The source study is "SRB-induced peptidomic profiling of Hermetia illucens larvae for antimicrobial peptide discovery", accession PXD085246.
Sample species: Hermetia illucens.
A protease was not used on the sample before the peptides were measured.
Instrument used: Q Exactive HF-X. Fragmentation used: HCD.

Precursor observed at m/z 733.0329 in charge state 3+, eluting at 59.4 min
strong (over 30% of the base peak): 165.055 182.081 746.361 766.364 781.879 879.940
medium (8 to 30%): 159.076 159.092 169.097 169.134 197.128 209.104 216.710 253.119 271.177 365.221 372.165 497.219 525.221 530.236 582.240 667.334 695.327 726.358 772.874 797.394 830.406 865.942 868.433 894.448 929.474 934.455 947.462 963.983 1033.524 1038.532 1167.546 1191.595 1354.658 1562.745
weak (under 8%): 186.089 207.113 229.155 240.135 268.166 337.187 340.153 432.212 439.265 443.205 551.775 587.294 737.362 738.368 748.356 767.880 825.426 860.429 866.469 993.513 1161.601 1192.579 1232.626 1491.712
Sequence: SGWGHGIAPAVSAYHAPVVSAY [99%]
Molecular formula: C102H145N27O28 | Calculated monoisotopic mass: 2196.0752 Da | Error: +0.7 ppm | Share of listed intensity explained: 72% | Cleavages seen: 16 of 21 | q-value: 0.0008 | Neutral mass: 2196.077 Da | Stretches of unproven order: S1-H5, S12-A13
Ions assigned: 182.08 = y(1), 253.12 = y(2), 340.15 = y(3), 525.22 = b(5), 582.24 = b(6), 695.33 = b(7), 766.36 = b(8), 432.21 = b(9)++, 934.46 = b(10), 1033.52 = b(11), 1191.60 = b(13), 1354.66 = b(14), 1491.71 = b(15), 746.36 = b(15)++, 1562.75 = b(16), 781.88 = b(16)++, 830.41 = b(17)++, 879.94 = b(18)++, 929.47 = b(19)++, 825.43 = y(8)-H2O, 748.36 = b(8)-H2O, 551.78 = b(12)-H2O++, 587.29 = b(13)-H2O++, 737.36 = b(15)-H2O++, 772.87 = b(16)-H2O++, 963.98 = b(20)-H2O++, 667.33 = a(7), 738.37 = a(8), 159.08 = int(SA), 169.10 = int(AP), 169.13 = int(PV-CO), 197.13 = int(PV), 209.10 = int(HA), 240.14 = int(APA), 268.17 = int(PAV), 372.17 = int(AYH), 443.21 = int(AYHA), 159.09 = immonium W